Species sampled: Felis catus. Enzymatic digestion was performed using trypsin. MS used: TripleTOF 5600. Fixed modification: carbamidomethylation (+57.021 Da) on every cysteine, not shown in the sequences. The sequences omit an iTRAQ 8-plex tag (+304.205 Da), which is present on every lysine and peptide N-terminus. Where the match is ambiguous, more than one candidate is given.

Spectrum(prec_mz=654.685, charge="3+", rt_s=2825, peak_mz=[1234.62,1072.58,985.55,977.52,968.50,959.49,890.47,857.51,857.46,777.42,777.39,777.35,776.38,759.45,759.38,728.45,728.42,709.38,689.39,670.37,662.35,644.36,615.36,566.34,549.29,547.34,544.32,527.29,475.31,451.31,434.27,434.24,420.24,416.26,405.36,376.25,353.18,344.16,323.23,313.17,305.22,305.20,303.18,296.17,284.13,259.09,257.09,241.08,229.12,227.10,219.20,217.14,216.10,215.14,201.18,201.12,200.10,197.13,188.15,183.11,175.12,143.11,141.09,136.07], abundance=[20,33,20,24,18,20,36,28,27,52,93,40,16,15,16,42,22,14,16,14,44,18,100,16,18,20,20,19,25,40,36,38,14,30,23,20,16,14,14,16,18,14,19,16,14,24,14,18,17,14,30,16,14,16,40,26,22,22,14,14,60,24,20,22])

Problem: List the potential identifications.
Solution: ELDDISQEIAQLQR (prob. 99%)

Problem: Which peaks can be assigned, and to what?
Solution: y_1 (175.12) | y_2 (303.18) | y_3 (416.26) | y_4 (544.32) | y_5 (615.36) | y_6 (728.45) | y_8 (985.55) | y_9 (1072.58) | b_2 (547.34) | b_3 (662.35) | b_4 (777.39) | b_5 (890.47) | b_6 (977.52) | b_8 (1234.62) | y_4-NH3 (527.29) | y_7-H2O++ (420.24) | y_8-NH3 (968.50) | b_3-H2O (644.36) | b_4-H2O (759.38) | b_6-H2O (959.49) | internal-IS-H2O (183.11) | internal-IS (201.12) | internal-LD (229.12)

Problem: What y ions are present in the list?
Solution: y1, y2, y3, y4, y5, y6, y8 and y9.

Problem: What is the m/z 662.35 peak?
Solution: The peak at m/z 662.35 is the ion b_3, which here means the first 3 residues (ELD), charge 1+.

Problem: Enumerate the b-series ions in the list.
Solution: b2, b3, b4, b5, b6 and b8.